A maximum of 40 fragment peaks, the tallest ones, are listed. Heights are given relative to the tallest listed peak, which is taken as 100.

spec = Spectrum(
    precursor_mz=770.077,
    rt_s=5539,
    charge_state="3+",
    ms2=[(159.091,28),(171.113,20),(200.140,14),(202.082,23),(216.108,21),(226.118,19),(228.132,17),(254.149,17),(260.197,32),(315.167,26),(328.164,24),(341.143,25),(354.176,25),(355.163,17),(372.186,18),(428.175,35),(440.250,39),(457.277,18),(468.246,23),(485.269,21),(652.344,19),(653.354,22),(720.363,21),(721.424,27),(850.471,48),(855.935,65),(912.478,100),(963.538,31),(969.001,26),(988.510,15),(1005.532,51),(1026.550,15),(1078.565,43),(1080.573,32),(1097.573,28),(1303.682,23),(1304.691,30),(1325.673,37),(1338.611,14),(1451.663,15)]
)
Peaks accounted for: no ion series assigned
Proposed sequence: not identified
Observed mass: 2307.209 Da

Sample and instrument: Sampled organism(s): Segatella baroniae B14. Conditions of this sample: strain: B14; material: cells; medium: M2-B. Enzyme: trypsin. Acquired on Q Exactive HF with HCD.